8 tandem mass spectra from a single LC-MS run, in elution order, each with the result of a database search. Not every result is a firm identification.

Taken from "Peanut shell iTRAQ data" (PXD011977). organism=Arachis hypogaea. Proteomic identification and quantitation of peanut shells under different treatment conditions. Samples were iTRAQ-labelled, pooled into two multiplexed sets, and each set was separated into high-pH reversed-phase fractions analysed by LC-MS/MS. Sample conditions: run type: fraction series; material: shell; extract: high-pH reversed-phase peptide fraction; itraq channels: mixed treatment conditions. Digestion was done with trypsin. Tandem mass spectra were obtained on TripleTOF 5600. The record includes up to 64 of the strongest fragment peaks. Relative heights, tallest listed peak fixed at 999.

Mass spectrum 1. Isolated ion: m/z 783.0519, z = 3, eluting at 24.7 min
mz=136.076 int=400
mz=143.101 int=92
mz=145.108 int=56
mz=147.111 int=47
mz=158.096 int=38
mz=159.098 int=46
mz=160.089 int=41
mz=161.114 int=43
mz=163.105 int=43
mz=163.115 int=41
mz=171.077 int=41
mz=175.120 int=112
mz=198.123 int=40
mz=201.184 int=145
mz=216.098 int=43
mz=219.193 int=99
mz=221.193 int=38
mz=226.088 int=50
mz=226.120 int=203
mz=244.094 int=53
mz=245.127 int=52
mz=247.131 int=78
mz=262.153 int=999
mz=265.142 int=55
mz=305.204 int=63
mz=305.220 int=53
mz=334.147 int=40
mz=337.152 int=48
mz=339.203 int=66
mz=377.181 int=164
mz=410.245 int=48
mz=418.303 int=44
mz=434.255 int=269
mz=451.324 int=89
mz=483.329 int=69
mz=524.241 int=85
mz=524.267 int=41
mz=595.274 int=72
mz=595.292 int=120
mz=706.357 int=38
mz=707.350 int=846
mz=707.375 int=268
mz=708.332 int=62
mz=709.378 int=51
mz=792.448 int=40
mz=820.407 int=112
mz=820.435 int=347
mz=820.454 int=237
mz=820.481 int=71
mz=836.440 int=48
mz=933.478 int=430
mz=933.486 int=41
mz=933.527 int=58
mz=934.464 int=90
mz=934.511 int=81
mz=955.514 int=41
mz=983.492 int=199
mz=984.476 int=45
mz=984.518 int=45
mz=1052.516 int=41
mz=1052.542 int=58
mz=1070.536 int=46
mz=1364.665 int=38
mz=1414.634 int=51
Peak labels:
m/z 136.08: immonium Y
m/z 158.10: y1-NH3
m/z 175.12: y1
m/z 198.12: int PQ-CO
m/z 216.10: int TN
m/z 226.12: int PQ
m/z 244.09: int NE
m/z 245.13: y2-NH3
m/z 262.15: y2
m/z 339.20: int PQL
m/z 377.18: y3
m/z 434.26: b1
m/z 524.24: y4
m/z 595.29: y5
m/z 707.35: b4
m/z 792.45: a5
m/z 820.44: b5
m/z 836.44: y7
m/z 933.48: y8
m/z 983.49: b6
m/z 1052.52: b7-H2O
m/z 1070.54: b7
m/z 1364.67: y12
Top hit: (itraq8)-ETGDIYSTNEPQLAFN(deam)SR 99%
Chemical formula: C94[13C]7H155N26[15N]O37
Matched intensity: 62%
Order not shown by the fragments: T2-D4, T8-E10, Q12-L13

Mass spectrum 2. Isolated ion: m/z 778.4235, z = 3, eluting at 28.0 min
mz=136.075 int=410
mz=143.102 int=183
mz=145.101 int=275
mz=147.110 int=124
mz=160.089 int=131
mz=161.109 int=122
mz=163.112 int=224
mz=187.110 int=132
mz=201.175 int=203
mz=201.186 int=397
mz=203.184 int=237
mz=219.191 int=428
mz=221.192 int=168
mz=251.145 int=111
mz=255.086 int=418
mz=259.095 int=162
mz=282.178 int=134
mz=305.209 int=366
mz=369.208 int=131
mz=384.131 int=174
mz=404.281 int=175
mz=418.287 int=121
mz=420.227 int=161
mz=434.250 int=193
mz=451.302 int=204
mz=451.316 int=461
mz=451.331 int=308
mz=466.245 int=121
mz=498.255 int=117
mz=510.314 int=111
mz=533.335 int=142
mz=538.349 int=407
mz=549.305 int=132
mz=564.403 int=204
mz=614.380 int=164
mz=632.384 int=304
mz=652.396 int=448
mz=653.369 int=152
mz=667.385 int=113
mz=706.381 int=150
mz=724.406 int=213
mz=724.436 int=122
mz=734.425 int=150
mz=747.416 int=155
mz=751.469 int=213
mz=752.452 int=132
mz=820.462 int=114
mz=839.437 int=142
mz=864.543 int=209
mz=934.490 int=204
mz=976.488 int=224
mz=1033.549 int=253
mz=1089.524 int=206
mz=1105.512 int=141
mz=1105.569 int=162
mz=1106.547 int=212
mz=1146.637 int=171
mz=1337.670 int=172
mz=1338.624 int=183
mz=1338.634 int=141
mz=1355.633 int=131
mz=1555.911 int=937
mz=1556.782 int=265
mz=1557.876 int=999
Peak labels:
m/z 136.08: immonium Y
m/z 305.21: intact tag
m/z 434.25: b1
m/z 451.32: y1
m/z 538.35: y2
m/z 614.38: b3-H2O
m/z 632.38: b3
m/z 652.40: y3
m/z 734.43: y4-NH3
m/z 747.42: b4
m/z 751.47: y4
m/z 864.54: y5
m/z 976.49: b7
m/z 1105.51: b8
m/z 1355.63: b10
Top hit: (itraq8)-EVVDGGDEYSLLVNSK(itraq8) via the M+1 peak 99%
Chemical formula: C88[13C]14H166N24[15N]2O35
Matched intensity: 27%
Order not shown by the fragments: G5-D7, Y9-S10

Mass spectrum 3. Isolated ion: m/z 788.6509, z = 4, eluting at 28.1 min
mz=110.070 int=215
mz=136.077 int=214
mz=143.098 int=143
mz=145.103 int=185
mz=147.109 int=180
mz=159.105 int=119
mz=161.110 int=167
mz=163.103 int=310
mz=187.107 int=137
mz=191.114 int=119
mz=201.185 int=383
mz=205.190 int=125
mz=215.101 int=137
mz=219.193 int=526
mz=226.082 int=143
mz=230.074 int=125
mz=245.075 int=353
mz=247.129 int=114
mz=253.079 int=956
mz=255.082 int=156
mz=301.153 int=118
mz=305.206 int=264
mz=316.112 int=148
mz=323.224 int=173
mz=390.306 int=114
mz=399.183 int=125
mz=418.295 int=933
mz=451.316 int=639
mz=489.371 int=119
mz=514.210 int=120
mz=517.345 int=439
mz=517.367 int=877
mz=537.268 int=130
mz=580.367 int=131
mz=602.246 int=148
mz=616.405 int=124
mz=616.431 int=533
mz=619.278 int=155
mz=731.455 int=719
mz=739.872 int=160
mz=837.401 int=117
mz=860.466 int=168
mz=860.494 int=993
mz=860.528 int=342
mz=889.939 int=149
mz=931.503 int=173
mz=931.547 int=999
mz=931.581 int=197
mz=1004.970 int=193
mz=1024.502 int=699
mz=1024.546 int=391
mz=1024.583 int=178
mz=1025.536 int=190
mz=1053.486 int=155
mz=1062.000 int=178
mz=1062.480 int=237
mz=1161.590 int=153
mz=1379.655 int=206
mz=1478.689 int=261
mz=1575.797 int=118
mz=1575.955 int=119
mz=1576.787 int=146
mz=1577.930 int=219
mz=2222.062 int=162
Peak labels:
m/z 110.07: immonium H
m/z 316.11: int DEA
m/z 390.31: a1
m/z 418.30: b1
m/z 451.32: y1
m/z 489.37: a2
m/z 517.37: b2
m/z 580.37: y2
m/z 616.43: b3
m/z 731.46: b4
m/z 860.49: b5
m/z 931.55: b6
Top hit: (itraq8)-LVVDEAVN(deam)DDN(deam)SVVAMHPQTMEK(itraq8) 35% or (itraq8)-LVVDEAVN(deam)DDNSVVAMHPQTMEK(itraq8) via the M+1 peak 30% or (itraq8)-LVVDEAVN(deam)DDNSVVAMHPQ(deam)TMEK(itraq8) 5% or (itraq8)-LVVDEAVNDDN(deam)SVVAMHPQ(deam)TMEK(itraq8) 5% or none of these 25%

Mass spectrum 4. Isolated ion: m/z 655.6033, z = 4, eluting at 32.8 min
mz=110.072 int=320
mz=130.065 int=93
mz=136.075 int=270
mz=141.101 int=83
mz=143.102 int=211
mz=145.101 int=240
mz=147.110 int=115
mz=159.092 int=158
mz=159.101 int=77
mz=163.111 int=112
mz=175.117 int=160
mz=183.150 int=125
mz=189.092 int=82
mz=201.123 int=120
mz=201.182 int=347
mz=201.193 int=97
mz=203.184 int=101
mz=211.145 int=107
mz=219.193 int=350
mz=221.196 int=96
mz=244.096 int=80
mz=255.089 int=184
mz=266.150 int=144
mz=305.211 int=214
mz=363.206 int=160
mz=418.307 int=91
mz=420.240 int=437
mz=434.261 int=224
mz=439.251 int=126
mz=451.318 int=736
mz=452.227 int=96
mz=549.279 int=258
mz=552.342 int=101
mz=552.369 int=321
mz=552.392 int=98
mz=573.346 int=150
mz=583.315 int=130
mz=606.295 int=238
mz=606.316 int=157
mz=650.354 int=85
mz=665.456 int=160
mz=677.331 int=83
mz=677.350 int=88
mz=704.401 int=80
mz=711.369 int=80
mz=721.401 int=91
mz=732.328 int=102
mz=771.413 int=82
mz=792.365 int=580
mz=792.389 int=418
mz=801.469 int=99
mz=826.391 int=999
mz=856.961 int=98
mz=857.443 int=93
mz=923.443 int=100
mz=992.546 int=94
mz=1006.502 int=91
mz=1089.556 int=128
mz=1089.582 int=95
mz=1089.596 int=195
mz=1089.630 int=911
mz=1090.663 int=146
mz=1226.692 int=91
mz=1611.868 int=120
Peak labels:
m/z 110.07: immonium H
m/z 175.12: y1
m/z 305.21: intact tag
m/z 434.26: b1
m/z 452.23: int NSLH
m/z 549.28: b2
m/z 606.30: b3
m/z 650.35: y5
m/z 677.35: b4
m/z 721.40: y6
m/z 792.37: b5
m/z 856.96: y16^2+
m/z 992.55: y9
m/z 1006.50: b7
m/z 1089.60: y10
m/z 1611.87: y15
Top hit: (itraq8)-EDGADITANSLHPGTIATNLFR via the M+2 peak 75% or (itraq8)-EDGADITAN(deam)SLHPGTIATNLFR via the M+1 peak 20%
Either deamidation, or the instrument picked a heavier isotope.

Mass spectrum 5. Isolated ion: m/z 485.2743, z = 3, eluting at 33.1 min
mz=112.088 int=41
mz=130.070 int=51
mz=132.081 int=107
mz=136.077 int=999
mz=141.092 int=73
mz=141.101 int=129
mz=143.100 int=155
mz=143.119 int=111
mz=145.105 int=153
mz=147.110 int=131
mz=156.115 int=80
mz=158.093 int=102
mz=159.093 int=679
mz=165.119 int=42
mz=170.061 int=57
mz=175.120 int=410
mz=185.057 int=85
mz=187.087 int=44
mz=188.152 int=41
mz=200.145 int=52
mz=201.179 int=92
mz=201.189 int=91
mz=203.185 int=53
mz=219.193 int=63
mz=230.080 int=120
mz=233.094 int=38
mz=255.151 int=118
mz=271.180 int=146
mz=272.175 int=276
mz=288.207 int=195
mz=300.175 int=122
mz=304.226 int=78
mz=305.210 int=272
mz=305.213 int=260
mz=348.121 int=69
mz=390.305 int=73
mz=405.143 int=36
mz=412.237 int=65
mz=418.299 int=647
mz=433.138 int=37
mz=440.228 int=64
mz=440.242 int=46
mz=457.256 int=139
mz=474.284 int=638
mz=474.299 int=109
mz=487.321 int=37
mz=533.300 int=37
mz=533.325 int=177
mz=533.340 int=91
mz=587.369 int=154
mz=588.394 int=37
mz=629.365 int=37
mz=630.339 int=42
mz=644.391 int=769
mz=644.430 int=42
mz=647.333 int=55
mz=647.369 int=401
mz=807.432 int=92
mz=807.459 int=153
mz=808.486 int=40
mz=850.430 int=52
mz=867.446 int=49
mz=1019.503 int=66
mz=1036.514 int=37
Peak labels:
m/z 112.09: immonium R-NH3
m/z 136.08: immonium Y
m/z 158.09: y1-NH3
m/z 159.09: immonium W
m/z 175.12: y1
m/z 230.08: int N(deam)N
m/z 271.18: y2-NH3
m/z 288.21: y2
m/z 305.21: intact tag
m/z 390.31: a1
m/z 418.30: b1
m/z 457.26: y3-NH3
m/z 474.28: y3
m/z 533.33: b2
m/z 587.37: y4
m/z 629.37: b3-H2O
m/z 630.34: b3-NH3
m/z 644.39: y5
m/z 647.37: b3
m/z 807.46: y6
m/z 850.43: b5-NH3
m/z 867.45: b5
m/z 1019.50: y8-NH3
m/z 1036.51: y8
Top hit: (itraq8)-IN(deam)NYGIWLR 95%
Chemical formula: C61[13C]7H104N17[15N]O17
Matched intensity: 65%
Order not shown by the fragments: none

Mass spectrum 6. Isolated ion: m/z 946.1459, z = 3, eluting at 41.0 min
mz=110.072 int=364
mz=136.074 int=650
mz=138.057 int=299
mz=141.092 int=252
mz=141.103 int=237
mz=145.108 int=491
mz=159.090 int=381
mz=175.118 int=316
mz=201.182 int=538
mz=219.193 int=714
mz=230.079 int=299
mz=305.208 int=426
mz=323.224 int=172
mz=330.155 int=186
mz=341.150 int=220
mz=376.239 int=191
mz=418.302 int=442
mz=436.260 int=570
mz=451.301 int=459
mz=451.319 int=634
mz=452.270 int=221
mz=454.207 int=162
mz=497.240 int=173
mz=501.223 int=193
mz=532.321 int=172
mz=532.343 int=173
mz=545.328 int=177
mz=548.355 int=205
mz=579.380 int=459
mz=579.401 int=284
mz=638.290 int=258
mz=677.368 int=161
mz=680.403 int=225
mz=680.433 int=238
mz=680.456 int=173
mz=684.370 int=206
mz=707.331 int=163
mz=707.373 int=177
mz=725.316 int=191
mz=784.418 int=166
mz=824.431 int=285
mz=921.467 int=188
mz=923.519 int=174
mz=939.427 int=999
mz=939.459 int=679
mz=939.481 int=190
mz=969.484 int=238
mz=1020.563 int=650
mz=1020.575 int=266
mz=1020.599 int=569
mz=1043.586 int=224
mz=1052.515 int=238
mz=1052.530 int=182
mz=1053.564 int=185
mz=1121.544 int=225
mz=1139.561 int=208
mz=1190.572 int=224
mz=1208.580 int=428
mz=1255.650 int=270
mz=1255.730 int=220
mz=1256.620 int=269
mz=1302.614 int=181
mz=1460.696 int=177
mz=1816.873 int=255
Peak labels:
m/z 136.07: immonium Y
m/z 159.09: immonium W
m/z 436.26: b1
m/z 451.32: y1
m/z 579.38: y3
m/z 680.43: y4
m/z 707.33: b4-H2O
m/z 824.43: b5
m/z 923.52: y6
m/z 939.43: b6
m/z 1020.58: y7
m/z 1052.53: b7
m/z 1121.54: b8-H2O
m/z 1139.56: b8
m/z 1208.58: b9-H2O
m/z 1460.70: b11
m/z 1816.87: b14
Top hit: (itraq8)-MSDSVDLSSYAQN(deam)LPGWTGAK(itraq8) 50% or (itraq8)-MSDSVDLSSYAQ(deam)NLPGWTGAK(itraq8) 20% or (itraq8)-MSDSVDLSSYAQNLPGWTGAK(itraq8) via the M+1 peak 15%
Either deamidation, or the instrument picked a heavier isotope.

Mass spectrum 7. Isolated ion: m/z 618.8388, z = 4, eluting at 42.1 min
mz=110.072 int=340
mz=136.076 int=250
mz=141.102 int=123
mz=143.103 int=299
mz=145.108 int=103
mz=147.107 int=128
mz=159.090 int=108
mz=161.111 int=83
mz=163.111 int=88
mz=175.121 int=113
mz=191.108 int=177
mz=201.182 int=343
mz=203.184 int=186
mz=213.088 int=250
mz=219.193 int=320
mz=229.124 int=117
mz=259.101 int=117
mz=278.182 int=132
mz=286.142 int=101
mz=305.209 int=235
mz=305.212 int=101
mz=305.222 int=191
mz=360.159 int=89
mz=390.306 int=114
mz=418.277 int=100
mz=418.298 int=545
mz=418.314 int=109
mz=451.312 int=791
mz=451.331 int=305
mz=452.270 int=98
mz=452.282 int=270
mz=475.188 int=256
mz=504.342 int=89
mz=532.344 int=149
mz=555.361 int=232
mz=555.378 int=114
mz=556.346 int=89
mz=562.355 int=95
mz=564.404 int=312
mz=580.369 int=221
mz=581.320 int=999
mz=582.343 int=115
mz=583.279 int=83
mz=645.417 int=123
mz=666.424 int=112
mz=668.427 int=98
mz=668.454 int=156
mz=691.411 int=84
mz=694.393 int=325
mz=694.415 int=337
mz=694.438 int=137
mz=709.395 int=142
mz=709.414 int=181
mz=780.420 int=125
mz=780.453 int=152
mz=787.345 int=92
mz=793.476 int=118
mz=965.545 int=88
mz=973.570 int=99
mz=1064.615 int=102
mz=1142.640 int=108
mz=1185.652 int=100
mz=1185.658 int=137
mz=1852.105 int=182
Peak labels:
m/z 286.14: int VEG
m/z 305.21: intact tag
m/z 451.31: y1
m/z 452.28: b1
m/z 562.36: y2-H2O
m/z 580.37: y2
m/z 581.32: b2
m/z 666.42: a3
m/z 694.42: b3
m/z 709.40: y3
m/z 780.45: y4
m/z 793.48: b4
Top hit: (itraq8)-FEIVN(deam)GVTEVEGIAEEK(itraq8) 85% or none of these 15%
Chemical formula: C96[13C]14H178N24[15N]2O37
Matched intensity: 28%
Order not shown by the fragments: N5-I13

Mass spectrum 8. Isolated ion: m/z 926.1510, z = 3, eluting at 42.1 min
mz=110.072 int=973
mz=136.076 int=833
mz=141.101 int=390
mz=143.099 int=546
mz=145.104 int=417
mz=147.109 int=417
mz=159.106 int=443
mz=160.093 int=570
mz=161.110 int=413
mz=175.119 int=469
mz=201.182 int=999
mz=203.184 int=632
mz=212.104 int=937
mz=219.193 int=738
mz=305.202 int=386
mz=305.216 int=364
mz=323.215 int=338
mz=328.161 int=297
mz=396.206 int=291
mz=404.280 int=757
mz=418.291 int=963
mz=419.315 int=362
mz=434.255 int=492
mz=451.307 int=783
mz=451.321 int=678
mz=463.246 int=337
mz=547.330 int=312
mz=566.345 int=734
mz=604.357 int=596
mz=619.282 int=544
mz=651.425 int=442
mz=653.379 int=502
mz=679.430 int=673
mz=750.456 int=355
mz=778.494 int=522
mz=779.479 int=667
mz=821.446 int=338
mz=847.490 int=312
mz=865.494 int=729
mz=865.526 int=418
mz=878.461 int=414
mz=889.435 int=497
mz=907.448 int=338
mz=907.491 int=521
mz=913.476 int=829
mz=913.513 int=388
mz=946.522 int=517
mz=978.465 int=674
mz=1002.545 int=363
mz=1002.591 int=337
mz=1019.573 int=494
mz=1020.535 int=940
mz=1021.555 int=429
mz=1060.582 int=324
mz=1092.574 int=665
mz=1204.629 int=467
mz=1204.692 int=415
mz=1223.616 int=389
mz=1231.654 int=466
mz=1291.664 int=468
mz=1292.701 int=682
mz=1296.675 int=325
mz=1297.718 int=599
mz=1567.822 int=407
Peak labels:
m/z 136.08: immonium Y
m/z 451.32: y1
m/z 566.35: y2
m/z 651.43: a3
m/z 653.38: y3
m/z 847.49: b5-H2O
m/z 865.49: b5
m/z 907.45: y13^2+
m/z 913.48: y5
m/z 1002.55: b7-NH3
m/z 1019.57: b7
m/z 1060.58: y6
m/z 1223.62: y7
Top hit: (itraq8)-FNIVSPGADM(ox)SIYFPYSDK(itraq8) via the M+1 peak 95%
Chemical formula: C114[13C]14H191N27[15N]2O37S
Matched intensity: 21%
Order not shown by the fragments: F1-S5, A8-I12, P15-Y16